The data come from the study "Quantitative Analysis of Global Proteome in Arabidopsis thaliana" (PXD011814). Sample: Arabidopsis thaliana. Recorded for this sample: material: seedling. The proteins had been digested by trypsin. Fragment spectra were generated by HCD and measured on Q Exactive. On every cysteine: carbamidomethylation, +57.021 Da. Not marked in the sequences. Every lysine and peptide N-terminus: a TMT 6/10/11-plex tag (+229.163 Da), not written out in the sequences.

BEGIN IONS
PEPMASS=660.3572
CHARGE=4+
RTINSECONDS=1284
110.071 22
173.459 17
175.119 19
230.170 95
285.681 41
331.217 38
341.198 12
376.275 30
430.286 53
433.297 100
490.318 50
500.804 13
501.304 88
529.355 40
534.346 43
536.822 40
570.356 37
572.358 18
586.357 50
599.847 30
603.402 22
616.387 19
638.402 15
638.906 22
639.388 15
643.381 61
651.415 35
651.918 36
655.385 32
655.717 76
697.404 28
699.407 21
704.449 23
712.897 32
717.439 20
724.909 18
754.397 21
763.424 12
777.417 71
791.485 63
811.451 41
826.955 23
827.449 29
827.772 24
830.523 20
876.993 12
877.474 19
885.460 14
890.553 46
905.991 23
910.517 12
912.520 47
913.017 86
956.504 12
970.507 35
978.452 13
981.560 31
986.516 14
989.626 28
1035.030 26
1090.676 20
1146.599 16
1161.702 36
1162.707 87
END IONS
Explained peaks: 376.275 (y1), 433.297 (y2), 570.356 (y3), 285.681 (y3^2+), 699.407 (y4), 885.460 (y6), 986.516 (y7), 754.397 (b4), 599.847 (b6^2+), 712.897 (b8^2+), 777.417 (b9^2+), 826.955 (b10^2+), 877.474 (b11^2+), 905.991 (b12^2+), 970.507 (b13^2+), 1035.030 (b14^2+), 341.198 (y4-18^2+), 110.071 (imm(H)), 230.170 (tag ion), 827.449 (b10^2+ isotope)
Top hit: FVYDKSPEEVTGEEHGK - 0.99
Molecular formula: C110[13C]12H187N24[15N]3O37
Matched intensity: 32%
Bond coverage: 11 of 16
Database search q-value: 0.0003
Observed mass: 2637.400 Da
Probably mixed in: TVVSTLGGK (2+, m/z 660.42): 430.286 (b2), 490.318 (y3), 529.355 (b3), 603.402 (y4), 616.387 (b4), 704.449 (y5), 717.439 (b5), 791.485 (y6), 830.523 (b6), 890.553 (y7), 989.626 (y8)